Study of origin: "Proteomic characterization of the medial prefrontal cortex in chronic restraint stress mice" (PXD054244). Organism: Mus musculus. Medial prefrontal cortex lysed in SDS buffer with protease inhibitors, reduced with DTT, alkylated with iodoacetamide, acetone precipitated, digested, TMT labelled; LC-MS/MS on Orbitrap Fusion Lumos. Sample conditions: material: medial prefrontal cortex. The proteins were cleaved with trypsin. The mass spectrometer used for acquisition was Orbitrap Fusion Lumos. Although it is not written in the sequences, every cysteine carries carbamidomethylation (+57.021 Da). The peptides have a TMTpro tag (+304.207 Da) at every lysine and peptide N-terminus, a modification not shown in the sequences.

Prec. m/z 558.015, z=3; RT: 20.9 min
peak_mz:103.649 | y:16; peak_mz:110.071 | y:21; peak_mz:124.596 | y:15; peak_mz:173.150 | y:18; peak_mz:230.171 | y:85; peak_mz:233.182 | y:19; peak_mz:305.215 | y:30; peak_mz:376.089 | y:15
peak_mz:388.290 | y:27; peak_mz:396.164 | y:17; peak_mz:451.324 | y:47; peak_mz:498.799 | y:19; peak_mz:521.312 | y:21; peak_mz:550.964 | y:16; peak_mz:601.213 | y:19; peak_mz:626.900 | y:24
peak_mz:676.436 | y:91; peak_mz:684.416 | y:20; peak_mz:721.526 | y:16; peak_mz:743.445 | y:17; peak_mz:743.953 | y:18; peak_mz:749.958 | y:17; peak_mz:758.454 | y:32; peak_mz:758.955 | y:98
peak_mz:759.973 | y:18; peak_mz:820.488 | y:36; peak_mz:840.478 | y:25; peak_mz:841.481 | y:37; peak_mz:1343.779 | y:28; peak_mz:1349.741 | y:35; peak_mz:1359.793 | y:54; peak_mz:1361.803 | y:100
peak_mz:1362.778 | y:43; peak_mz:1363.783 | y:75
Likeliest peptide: DKGSPQK
How sure: confident
Mods: only the fixed ones
Molecular formula: C55[13C]21H129N13[15N]6O21
Calculated monoisotopic mass: 1671.0137 Da
Cleavages seen: 4 of 6
Observed mass: 1671.023 Da
Order not fixed by the main ion series: G3-S4, P5-Q6
Fragment assignments: 305.215 (cleaved tag); 451.324 (y1); 626.900 (y6++); 676.436 (y3); 820.488 (y5)